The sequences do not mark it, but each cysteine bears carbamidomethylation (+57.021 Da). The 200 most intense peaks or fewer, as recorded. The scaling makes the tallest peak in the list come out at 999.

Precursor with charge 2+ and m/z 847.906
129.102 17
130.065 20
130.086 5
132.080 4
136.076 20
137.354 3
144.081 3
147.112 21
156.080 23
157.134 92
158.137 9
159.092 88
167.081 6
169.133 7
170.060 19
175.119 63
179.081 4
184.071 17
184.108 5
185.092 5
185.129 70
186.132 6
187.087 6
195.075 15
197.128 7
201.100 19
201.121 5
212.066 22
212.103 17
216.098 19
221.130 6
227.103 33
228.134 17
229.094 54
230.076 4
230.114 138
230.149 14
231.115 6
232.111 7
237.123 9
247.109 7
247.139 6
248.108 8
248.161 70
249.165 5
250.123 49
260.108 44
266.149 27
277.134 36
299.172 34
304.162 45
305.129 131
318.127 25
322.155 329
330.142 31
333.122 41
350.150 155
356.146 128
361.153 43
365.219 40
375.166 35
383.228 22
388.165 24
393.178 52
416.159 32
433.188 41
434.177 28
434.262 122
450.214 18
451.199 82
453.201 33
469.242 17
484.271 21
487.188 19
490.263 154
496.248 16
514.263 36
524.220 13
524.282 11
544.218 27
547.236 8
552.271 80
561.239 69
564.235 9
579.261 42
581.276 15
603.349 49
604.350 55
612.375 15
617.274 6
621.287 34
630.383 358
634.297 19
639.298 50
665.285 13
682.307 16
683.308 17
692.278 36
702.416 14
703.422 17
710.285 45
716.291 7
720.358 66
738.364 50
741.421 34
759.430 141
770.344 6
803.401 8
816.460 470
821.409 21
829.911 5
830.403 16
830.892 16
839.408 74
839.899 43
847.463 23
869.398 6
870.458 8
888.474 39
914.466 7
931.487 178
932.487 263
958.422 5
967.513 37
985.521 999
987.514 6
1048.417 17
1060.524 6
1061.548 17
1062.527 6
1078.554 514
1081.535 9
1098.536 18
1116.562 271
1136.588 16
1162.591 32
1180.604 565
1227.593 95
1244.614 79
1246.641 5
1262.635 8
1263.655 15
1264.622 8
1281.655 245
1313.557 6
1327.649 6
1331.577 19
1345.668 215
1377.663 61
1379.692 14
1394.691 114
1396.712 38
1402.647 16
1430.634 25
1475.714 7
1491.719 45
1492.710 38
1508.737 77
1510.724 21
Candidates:
#1 WYTQMPEEPVSVTK (prob. 0.99)
Modifications: none | Explained intensity: 47% | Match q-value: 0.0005 | Source protein: CCAAT/enhancer-binding protein zeta (LOC113505118, A0A7E5WRN4) | Organism: Trichoplusia ni | Precursor neutral mass: 1693.797 Da
Explained peaks: y1 +K = 147.112, y2 +T = 248.161, y4 +SV = 434.262, y6 +PV = 630.383, y7 +E = 759.430, y8 +E = 888.474, y9 +P = 985.521, y10 +M = 1116.562, y11 +Q = 1244.614, y12 +T = 1345.668, y13 +Y = 1508.737, b2 +WY = 350.150, b3 +T = 451.199, b4 +Q = 579.261, y1-H2O = 129.102, y1-NH3 = 130.086, y2-H2O = 230.149, y6-H2O = 612.375, y7-H2O = 741.421, y8-H2O = 870.458, y9-H2O = 967.513, y11-NH3 = 1227.593, y12-H2O = 1327.649, y13-NH3 = 1491.719, b3-H2O = 433.188, b8-NH3 = 1048.417, b12-NH3 = 1430.634, a2 = 322.155, internal PV-CO = 169.133, internal PV = 197.128, internal TQ-H2O = 212.103, internal PE = 227.103, internal TQ = 230.114, internal QM-CO = 232.111, internal QM = 260.108, internal PEE = 356.146, internal TQM = 361.153, internal YTQ-H2O = 375.166, internal PVSV = 383.228, internal YTQ = 393.178, internal PEEP = 453.201, internal MPEE = 487.188, internal YTQM = 524.220, internal PEEPV = 552.271, internal PEEPVS = 639.298, immonium Y = 136.076, immonium W = 159.092, y2 isotope = 249.165, y13-NH3 isotope = 1492.710

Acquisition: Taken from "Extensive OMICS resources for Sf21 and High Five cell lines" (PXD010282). The study covers Spodoptera frugiperda and Trichoplusia ni. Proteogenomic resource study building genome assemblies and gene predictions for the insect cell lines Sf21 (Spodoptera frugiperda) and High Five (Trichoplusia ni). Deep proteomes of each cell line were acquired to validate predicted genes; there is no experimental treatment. Experimental condition: strain: High Five; material: cells; extract: tryptic peptides, high pH reversed-phase prefractionated; method: MaxQuant Andromeda peak list, HCD FTMS. Protein digestion was performed with trypsin. Fragments with a clear isotope pattern were recalculated as singly charged ions.